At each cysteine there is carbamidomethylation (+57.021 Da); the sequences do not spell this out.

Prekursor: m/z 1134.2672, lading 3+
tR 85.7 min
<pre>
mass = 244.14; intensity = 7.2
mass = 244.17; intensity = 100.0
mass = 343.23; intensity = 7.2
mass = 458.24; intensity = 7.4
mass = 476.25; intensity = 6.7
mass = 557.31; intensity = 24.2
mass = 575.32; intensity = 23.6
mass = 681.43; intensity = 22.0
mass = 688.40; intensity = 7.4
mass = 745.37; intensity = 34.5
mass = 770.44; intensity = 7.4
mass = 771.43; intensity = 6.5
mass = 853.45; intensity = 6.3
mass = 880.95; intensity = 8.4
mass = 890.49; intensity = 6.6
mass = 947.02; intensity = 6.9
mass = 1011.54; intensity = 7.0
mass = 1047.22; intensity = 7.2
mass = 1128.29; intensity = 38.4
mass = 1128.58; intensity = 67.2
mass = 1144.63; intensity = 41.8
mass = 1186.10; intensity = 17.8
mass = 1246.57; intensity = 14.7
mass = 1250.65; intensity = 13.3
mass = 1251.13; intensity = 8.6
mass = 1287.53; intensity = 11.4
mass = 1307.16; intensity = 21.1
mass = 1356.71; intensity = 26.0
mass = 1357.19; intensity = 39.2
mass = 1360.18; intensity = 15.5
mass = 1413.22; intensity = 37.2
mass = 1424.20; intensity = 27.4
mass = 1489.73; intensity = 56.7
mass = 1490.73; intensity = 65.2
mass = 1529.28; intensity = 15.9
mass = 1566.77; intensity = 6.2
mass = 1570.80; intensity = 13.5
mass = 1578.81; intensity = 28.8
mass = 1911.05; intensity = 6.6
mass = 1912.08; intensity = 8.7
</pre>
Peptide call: LFNTVIVNKDPELGVGTLPEHDSQDAGPIVPK selected as M+1 0.90
Chemical formula: C152H243N39O49; Calculated mass: 3398.7722 Da; Matched intensity: 80%; Taxon: Homo sapiens
Annotation: 244.17 [y2], 1128.58 [y22++], 1490.73 [y14 isotope], 1489.73 [y14], 1144.63 [b10], 1413.22 [y27++], 745.37 [y14++], 1578.81 [b30++], 1424.20 [b27++], 1356.71 [y26++], 557.31 [b5-H2O], 575.32 [b5], 681.43 [y7], 1307.16 [y25++], 1186.10 [y23++], 1529.28 [b29++], 1360.18 [b25++], 880.95 [y17++], 688.40 [b6], 770.44 [b7-NH3], 458.24 [b4-H2O], 343.23 [y3], 1047.22 [y30+++], 1011.54 [y10], 947.02 [b18-H2O++], 476.25 [b4], 1911.05 [b18], 890.49 [b17-H2O++]

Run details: The sample was taken from Homo sapiens. The study identifies SUMO-2 target proteins whose SUMOylation changes under replication stress in human cells. U2OS cells expressing His10-SUMO-2 were treated with hydroxyurea for 0, 2 or 24 hours, with parental U2OS cells as purification control, in five biological replicates; a site-specific approach mapped SUMO-2 acceptor lysines. Digestion of the proteins employed trypsin. The experiment used HCD for fragmentation.